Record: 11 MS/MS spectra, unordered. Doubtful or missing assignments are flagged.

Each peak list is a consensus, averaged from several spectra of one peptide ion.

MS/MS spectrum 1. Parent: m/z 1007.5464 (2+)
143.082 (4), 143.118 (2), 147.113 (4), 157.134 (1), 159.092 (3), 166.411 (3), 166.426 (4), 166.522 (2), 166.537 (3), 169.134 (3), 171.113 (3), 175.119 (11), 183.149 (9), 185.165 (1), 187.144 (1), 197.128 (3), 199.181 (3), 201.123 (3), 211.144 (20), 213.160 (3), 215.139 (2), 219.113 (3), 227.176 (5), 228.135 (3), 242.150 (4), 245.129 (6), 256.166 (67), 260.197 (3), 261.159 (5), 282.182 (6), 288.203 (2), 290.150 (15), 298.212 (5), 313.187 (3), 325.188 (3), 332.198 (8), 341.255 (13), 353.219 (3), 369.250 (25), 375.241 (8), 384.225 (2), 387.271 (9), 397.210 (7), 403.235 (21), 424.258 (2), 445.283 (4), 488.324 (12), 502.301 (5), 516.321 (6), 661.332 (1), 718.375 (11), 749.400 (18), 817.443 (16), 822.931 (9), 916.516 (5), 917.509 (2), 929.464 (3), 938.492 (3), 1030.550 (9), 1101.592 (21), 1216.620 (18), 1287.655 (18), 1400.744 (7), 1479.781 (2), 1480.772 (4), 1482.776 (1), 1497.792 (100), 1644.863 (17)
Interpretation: AALLFPLADAN(+0.98)VVSEDVLR
Match confidence: very high
Could also be: n/a
PTMs: deamidation on N11; Source protein: GTP pyrophosphokinase (relA, P0AG20); Stretches of unproven order: P6-N11, S14-E15
Fragment assignments: b2 143.08; y1 175.12; b3 256.17; internal PLA 282.18; y2 288.20; internal ALL 298.21; a4 341.26; b4 369.25; y3 387.27; internal PLAD 397.21; internal ALLF 445.28; a5 488.32; y4 502.30; b5 516.32; y6 718.38; y7 817.44; y8 916.52; y8 13C 917.51; y14-H2O 1480.77

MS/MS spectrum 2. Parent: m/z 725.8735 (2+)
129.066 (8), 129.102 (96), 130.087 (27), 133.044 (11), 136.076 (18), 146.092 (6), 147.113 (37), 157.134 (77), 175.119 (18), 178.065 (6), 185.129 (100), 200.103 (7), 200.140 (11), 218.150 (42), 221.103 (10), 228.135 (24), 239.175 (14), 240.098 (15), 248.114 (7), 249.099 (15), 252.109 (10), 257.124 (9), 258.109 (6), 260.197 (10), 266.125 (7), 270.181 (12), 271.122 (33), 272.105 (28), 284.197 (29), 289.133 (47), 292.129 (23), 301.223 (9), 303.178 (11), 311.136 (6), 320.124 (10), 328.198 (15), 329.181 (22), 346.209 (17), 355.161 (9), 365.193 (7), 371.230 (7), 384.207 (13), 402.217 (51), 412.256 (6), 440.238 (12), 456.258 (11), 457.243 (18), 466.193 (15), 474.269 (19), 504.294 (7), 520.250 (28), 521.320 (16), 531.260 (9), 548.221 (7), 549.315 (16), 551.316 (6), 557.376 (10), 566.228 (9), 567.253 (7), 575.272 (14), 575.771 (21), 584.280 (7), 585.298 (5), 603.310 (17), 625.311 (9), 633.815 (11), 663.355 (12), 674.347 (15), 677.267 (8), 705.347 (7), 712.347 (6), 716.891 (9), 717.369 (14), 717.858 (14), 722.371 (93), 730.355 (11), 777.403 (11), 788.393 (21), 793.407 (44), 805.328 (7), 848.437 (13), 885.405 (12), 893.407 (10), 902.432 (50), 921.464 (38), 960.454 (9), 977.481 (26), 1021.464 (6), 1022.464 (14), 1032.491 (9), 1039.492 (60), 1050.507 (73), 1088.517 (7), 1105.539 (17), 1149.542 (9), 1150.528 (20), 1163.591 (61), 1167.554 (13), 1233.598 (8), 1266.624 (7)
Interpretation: ALVQHNNAEQQAK
Match confidence: very high
Could also be: n/a
PTMs: none; Stretches of unproven order: A1-L2
Fragment assignments: y1-H2O 129.10; y1-NH3 130.09; y1 147.11; a2 157.13; b2 185.13; internal QA 200.10; y2-H2O 200.14; y2 218.15; internal VQ 228.14; internal EQ-H2O 240.10; internal HN 252.11; internal QQ 257.12; internal EQ 258.11; internal QH 266.13; b3 284.20; y3-H2O 328.20; y3-NH3 329.18; y3 346.21; internal VQH 365.19; b4 412.26; y4-H2O 456.26; y4-NH3 457.24; y4 474.27; y9++ 520.25; a5 521.32; b5 549.32; y10-H2O++ 575.27; y10-NH3++ 575.77; y10++ 584.28; y5-H2O 585.30; y5 603.31; y11++ 633.82; b6 663.36; y6 674.35; b7 777.40; y7 788.39; b8 848.44; y8-NH3 885.41; y8 902.43; b9-NH3 960.45; b9 977.48; y9-NH3 1022.46; y9 1039.49; b10-NH3 1088.52; b10 1105.54; y10-H2O 1149.54; y10-NH3 1150.53; y10 1167.55; b11 1233.60; y11 1266.62

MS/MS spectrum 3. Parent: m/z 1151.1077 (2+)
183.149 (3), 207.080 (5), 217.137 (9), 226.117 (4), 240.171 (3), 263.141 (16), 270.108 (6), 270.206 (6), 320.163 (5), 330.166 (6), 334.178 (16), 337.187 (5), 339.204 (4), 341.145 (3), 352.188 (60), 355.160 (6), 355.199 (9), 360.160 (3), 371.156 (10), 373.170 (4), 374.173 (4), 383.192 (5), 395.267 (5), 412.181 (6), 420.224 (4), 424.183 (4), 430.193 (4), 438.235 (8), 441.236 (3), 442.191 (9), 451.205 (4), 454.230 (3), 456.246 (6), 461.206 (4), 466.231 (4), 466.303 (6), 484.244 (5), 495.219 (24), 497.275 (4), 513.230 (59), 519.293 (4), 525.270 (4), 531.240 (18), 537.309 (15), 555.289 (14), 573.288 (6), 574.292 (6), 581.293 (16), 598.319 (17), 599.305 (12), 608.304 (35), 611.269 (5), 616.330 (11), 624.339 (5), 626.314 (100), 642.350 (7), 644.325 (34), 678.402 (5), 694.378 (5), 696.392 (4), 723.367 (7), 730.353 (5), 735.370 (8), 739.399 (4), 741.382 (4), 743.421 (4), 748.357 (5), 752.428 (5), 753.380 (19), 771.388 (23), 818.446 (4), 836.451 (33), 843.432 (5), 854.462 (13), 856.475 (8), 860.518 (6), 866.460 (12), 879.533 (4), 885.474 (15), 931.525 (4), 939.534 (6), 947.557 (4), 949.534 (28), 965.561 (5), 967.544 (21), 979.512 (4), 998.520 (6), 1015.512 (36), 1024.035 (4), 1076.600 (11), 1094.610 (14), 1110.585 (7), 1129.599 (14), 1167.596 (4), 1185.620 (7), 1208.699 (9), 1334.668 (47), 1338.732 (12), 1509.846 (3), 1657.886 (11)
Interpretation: AATEGTIPLIPGISTVSELMLGM
Match confidence: high
Could also be: n/a
PTMs: none; Source protein: KHG/KDPG aldolase (eda, P0A955); Stretches of unproven order: A1-E4, P11-L19, G22-M23
Fragment assignments: y2 207.08; b3-H2O 226.12; y3 320.16; internal SEL 330.17; b4-H2O 355.16; internal PGIS 355.20; b4 373.17; internal ELM 374.17; b5-H2O 412.18; b5 430.19; y4 451.21; internal PGIST 456.25; internal SELM 461.21; b6-H2O 513.23; b6 531.24; a7 616.33; b7-H2O 626.31; b7 644.33; b8-H2O 723.37; b8 741.38; b9-H2O 836.45; b9 854.46; b10-H2O 949.53; b10 967.54; y13 1334.67; y16 1657.89

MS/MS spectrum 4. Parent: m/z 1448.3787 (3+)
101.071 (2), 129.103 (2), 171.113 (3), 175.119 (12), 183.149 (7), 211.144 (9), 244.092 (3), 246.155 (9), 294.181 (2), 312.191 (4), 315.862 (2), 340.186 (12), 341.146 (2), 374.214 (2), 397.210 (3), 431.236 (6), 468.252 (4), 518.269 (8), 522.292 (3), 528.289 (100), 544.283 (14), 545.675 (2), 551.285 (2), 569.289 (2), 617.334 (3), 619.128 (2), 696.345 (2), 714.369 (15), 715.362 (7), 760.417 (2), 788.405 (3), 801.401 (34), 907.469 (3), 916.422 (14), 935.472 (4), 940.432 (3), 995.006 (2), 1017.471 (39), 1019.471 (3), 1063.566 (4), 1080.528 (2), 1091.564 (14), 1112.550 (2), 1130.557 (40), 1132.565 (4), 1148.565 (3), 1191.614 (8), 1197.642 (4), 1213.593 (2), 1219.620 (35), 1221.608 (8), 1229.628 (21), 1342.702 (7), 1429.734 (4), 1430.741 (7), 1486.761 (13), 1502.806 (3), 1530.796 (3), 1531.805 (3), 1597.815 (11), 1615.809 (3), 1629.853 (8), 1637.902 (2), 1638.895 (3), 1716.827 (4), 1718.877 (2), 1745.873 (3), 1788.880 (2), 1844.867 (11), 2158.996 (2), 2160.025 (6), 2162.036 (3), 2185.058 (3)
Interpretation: AGSATRPFFGVQPTLVDN(+0.98)EGNPLEGATEGSLVITDSWPGQAR
Match confidence: low
Could also be: AGSATRPFFGVQPTLVDNEGN(+0.98)PLEGATEGSLVITDSWPGQAR, low
Too few site-determining ions to place the modification firmly.
Fragment assignments, assuming the first: a2 101.07; y1 175.12; internal PL-CO 183.15; internal PL 211.14; y2 246.16; internal PTL-H2O 294.18; internal PTL 312.19; internal PLE 340.19; y3 374.21; internal PLEG 397.21; y4 431.24; y5 528.29; b6 544.28; internal PLEGAT 569.29; y6 714.37; y13++ 715.36; a8 760.42; b8 788.41; y7 801.40; a9 907.47; y8 916.42; b9 935.47; y9 1017.47; a11 1063.57; b21++ 1080.53; b11 1091.56; y10-H2O 1112.55; y10 1130.56; a12 1191.61; b12 1219.62; y11 1229.63; y12 1342.70; y13 1429.73; y13 13C 1430.74; y14 1486.76; a15 1502.81; b15 1530.80; b15 13C 1531.81; y15-H2O 1597.82; y15 1615.81; b16 1629.85; y16 1716.83; b21 2160.03

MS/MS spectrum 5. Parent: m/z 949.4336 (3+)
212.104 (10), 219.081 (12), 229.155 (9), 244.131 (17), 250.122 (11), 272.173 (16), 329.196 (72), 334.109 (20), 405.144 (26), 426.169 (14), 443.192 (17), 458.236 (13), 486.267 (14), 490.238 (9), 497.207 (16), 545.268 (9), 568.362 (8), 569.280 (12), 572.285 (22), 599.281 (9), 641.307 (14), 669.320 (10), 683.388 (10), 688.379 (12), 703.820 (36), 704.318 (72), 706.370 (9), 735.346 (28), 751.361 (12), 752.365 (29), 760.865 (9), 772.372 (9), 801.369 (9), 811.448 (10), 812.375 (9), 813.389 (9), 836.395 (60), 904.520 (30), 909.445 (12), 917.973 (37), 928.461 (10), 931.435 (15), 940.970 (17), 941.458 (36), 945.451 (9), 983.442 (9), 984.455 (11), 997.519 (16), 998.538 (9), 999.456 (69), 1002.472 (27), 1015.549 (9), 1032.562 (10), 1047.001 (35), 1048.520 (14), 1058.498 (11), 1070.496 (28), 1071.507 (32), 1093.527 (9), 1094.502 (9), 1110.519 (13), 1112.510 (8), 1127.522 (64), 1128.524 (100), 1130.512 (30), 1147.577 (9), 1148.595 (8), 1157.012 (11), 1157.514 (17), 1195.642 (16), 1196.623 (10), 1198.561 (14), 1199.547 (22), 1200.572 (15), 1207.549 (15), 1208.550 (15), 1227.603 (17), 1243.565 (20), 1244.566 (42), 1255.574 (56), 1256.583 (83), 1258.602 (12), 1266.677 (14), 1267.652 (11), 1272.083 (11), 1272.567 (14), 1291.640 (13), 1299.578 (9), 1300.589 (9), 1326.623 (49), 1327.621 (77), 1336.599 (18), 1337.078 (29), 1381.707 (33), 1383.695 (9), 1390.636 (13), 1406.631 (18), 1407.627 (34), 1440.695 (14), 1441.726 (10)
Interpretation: AGN(+0.98)AQTTGDLAGAN(+0.98)YIAGAGAYTYNEPGR
Match confidence: very high
Could also be: n/a
PTMs: deamidation on N3 and deamidation on N14; Source protein: Ferrienterobactin receptor (fepA, P05825); Stretches of unproven order: A1-Q5, T6-G12, A13-N14, P27-R29
Fragment assignments: y3 329.20; b5-NH3 426.17; b5 443.19; y4 458.24; y5 572.29; y6 735.35; y7 836.40; b11-H2O 983.44; b11-H2O 13C 984.46; y8 999.46; b12 1058.50; y9 1070.50; y9 13C 1071.51; b13-NH3 1112.51; y10 1127.52; y11 1198.56; b14 1244.57; y12 1255.57; y12 13C 1256.58; y13 1326.62; y13 13C 1327.62; b15 1407.63

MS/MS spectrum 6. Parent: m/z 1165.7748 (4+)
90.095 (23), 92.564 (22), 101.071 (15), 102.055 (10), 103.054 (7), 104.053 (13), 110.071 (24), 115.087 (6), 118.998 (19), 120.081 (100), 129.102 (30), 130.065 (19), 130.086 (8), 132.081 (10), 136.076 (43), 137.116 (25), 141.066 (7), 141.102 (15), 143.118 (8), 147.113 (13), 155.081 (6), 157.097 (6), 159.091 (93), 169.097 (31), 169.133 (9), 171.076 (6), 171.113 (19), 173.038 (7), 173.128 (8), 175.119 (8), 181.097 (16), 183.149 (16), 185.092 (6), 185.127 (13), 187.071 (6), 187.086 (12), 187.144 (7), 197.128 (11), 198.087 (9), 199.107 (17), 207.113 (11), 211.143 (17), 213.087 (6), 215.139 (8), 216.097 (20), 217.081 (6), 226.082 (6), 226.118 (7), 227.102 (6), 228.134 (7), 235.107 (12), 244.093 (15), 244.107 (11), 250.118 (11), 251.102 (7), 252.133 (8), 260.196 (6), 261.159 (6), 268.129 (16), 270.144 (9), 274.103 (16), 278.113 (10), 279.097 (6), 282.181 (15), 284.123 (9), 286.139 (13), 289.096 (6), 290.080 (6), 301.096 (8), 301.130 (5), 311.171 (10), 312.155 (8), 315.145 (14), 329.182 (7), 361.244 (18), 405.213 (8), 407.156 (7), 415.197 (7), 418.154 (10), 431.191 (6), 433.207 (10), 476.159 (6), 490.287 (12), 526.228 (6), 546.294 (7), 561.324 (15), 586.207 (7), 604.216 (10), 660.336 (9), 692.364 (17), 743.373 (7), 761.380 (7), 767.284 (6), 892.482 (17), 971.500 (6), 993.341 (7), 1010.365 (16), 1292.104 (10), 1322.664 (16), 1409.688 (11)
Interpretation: AGWCADYNEPTSFLNTMLSNSSM(+15.99)NTAHYKSPAFDSIMAETLK
Match confidence: low
Could also be: AGWCADYNEPTSFLNTM(+15.99)LSNSSMNTAHYKSPAFDSIMAETLK, low
Too few site-determining ions to place the modification firmly.
Source protein: Periplasmic oligopeptide-binding protein OppA (oppA, P23843)
Fragment assignments, assuming the first: a2 101.07; imm. E 102.06; imm. M 104.05; imm. H 110.07; imm. F 120.08; y1-H2O 129.10; y1-NH3 130.09; imm. Y 136.08; y1 147.11; imm. W 159.09; y2 260.20; internal PTS-H2O 268.13; internal PTS 286.14; internal CAD 290.08; internal LNT-H2O 311.17; b3 315.15; internal LNT 329.18; y3 361.24; internal YNE 407.16; b4 418.15; internal PAFD 431.19; internal PTSF 433.21; internal WCAD 476.16; y4 490.29; internal PTSFL 546.29; y5 561.32; b6-H2O 586.21; b6 604.22; internal PTSFLN 660.34; y6 692.36; b7 767.28; y8 892.48; b9-NH3 993.34; b9 1010.37; y12 1322.66; y13 1409.69

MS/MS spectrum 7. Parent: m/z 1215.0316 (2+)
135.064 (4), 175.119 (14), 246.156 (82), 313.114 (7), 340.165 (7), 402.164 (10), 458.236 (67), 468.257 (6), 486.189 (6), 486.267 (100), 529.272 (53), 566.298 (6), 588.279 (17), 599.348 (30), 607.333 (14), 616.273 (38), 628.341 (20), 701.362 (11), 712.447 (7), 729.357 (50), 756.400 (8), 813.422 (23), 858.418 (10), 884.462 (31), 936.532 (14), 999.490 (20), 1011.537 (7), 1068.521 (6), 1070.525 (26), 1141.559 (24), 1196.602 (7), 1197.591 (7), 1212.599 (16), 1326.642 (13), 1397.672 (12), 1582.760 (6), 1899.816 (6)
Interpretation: ADSGAQSN(+0.98)N(+0.98)GQANAAADAGQVAPDAR
Match confidence: very high
Could also be: n/a
PTMs: deamidation on N8 and deamidation on N9; Stretches of unproven order: A1-A5, Q6-N9, G10-Q11, P23-D24
Fragment assignments: y1 175.12; y2 246.16; b4-H2O 313.11; b5 402.16; y4 458.24; y5 529.27; y6 628.34; y7 756.40; y8 813.42; y9 884.46; y10 999.49; y11 1070.53; y12 1141.56; y13 1212.60; y14 1326.64; y15 1397.67; y17 1582.76

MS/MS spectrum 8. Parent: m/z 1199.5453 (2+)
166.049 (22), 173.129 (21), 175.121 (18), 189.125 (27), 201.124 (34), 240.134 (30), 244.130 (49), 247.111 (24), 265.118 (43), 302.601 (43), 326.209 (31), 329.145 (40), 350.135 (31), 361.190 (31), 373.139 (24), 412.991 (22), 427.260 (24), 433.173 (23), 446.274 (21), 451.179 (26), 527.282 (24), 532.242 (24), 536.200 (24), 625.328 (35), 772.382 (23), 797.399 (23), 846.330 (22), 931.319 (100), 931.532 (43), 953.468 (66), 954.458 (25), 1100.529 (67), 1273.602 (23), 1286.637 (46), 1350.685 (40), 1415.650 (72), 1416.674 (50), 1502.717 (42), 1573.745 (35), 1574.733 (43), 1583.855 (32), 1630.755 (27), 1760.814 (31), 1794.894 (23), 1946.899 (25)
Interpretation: AAGEKPENGVFWESAGEGEYTVA
Match confidence: high
Could also be: n/a
PTMs: none; Source protein: Chaperone protein HtpG (htpG, P0A6Z3); Stretches of unproven order: A1-E4, K5-N8, G9-V10, E17-T21, V22-A23
Fragment assignments: y2 189.13; b4 329.15; internal GEY 350.14; internal GEGE 373.14; internal GEYT 451.18; b8 797.40; b10 953.47; b10 13C 954.46; b11 1100.53; b12 1286.64; b13 1415.65; b13 13C 1416.67; b14 1502.72; b15 1573.75; b15 13C 1574.73; b16 1630.76

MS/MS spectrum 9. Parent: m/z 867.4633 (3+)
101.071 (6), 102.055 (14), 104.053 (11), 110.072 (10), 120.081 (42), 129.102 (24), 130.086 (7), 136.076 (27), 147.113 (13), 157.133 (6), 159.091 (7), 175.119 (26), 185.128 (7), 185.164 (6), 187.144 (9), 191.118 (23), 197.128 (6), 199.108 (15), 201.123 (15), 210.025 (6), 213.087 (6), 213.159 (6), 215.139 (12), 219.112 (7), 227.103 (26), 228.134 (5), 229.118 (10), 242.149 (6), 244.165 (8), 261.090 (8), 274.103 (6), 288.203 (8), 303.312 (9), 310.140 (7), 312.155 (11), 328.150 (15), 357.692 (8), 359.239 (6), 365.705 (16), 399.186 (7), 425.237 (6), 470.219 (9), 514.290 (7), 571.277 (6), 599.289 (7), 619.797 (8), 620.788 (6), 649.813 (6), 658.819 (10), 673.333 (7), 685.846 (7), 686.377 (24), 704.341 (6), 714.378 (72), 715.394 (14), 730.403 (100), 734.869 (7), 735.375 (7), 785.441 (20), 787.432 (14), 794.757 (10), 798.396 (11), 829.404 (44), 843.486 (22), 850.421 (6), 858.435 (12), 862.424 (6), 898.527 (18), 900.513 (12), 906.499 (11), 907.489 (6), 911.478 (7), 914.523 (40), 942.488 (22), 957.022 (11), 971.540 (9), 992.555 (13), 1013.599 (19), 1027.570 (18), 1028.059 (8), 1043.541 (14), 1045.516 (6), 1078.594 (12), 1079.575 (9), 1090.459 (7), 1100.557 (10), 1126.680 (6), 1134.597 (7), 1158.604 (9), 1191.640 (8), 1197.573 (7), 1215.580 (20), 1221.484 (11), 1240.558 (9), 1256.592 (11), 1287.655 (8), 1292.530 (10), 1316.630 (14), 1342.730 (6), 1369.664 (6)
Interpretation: AFPETAATGGIIESELVAIPAMQKR
Match confidence: very high
Could also be: n/a
PTMs: none; Source protein: D-serine dehydratase (dsdA, P00926); Stretches of unproven order: A1-F2, P3-E4, G9-E13, S14-E15, P20-K24
Fragment assignments: imm. Q 101.07; imm. E 102.06; imm. M 104.05; imm. F 120.08; y1 175.12; a2 191.12; b2 219.11; internal GGI 228.13; internal PET-H2O 310.14; internal PET 328.15; y6++ 365.71; internal PETA 399.19; internal PETAA 470.22; internal PETAAT 571.28; b6-H2O 599.29; y6 730.40; y23+++ 794.76; y7 843.49; y17++ 906.50; y8 914.52; y18++ 957.02; y19++ 992.56; y9 1013.60; y20++ 1028.06; y21++ 1078.59; y10 1126.68; y22-NH3++ 1134.60; y23++ 1191.64; y12 1342.73

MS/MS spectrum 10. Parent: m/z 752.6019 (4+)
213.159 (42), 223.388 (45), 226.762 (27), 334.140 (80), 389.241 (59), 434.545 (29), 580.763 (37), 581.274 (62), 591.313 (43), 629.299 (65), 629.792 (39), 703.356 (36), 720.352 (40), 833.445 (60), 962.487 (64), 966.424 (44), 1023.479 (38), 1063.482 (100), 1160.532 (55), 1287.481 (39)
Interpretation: AFDLGITHFDLAN(+0.98)NYGPPPGSAEENFGR
Match confidence: very low
Could also be: AFDLGITHFDLANN(+0.98)YGPPPGSAEENFGR, very low
Too few site-determining ions to place the modification firmly.
Fragment assignments, assuming the first: b3 334.14; y11++ 580.76; y12++ 629.30; y12++ 13C 629.79; y9 966.42; y10 1063.48; y11 1160.53

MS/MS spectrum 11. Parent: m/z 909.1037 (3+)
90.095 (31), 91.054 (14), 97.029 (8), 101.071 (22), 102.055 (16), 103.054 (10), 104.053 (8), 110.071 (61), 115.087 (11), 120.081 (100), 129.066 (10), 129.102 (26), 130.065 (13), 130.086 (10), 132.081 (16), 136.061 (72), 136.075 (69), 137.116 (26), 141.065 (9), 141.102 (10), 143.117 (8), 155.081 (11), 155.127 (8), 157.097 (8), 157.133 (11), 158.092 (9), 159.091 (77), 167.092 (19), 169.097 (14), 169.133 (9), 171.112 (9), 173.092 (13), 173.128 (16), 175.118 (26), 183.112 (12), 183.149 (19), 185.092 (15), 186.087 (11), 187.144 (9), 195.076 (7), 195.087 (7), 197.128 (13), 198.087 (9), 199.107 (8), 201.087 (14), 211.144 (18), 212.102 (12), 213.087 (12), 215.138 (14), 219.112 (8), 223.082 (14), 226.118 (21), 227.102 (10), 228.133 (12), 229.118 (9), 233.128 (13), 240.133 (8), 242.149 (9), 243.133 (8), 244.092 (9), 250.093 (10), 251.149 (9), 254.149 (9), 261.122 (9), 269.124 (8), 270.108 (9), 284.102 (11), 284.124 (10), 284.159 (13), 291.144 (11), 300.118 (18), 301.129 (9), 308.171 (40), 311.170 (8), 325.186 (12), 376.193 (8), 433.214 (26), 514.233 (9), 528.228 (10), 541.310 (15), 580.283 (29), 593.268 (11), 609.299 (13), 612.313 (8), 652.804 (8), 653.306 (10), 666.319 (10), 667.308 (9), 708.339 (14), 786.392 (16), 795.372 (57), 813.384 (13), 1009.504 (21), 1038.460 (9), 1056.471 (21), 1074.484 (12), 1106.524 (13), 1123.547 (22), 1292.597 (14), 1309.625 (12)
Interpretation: AESALHGFSSSIASAWNTLSQFGSNR
Match confidence: very high
Could also be: n/a
PTMs: none; Source protein: Protein TraG (traG, P33790); Stretches of unproven order: A1-E2, S3-H6, I12-A15, T18-L19, S24-N25
Fragment assignments: imm. Q 101.07; imm. E 102.06; imm. H 110.07; imm. F 120.08; y1-NH3 158.09; imm. W 159.09; a2 173.09; y1 175.12; b2 201.09; b3-H2O 270.11; internal LHG 308.17; y3 376.19; y4 433.21; y5 580.28; b6 609.30; b7 666.32; y6 708.34; y7 795.37; b8 813.38; y9 1009.50; b11-H2O 1056.47; b11 1074.48; y10-NH3 1106.52; y10 1123.55; y11-NH3 1292.60; y11 1309.63

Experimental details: Organism: Escherichia coli. Frag. method: HCD.